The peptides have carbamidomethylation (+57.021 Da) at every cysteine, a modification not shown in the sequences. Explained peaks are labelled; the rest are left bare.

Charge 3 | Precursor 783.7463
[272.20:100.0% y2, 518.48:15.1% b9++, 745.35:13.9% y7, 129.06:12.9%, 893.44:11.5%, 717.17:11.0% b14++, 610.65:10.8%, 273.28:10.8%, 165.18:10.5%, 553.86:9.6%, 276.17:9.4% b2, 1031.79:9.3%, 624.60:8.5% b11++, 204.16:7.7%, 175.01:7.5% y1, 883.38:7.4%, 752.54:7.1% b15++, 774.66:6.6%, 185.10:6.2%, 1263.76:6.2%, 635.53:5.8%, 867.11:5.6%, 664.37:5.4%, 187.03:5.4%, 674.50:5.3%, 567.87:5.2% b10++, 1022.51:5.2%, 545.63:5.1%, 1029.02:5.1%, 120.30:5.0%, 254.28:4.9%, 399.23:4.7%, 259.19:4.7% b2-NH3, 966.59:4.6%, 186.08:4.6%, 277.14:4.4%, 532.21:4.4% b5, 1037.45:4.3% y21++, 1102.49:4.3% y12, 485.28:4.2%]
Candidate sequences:
  FQQAGHRPIVLAGGATGMIGDPR | confident
Molecular formula: C102H165N33O29S
Monoisotopic mass: 2348.2172 Da
Explained intensity: 51%
Bonds covered: 10 of 22
Taxon: Mycolicibacterium smegmatis
Observed mass: 2348.217 Da
Residues the ladder does not order: F1-Q2, Q3-G5, H6-I9, A12-G14, G17-D21

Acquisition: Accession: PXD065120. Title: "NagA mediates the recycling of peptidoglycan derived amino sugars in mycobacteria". The material is from Mycolicibacterium smegmatis. Sample details: material: whole cells; medium: Middlebrook 7H9; time: mid-exponential phase (OD600 0.8); genotype: wild type. Protein cleavage by trypsin. Spectrometer: Orbitrap Fusion. Expect fragment mass errors of up to 0.5 m/z.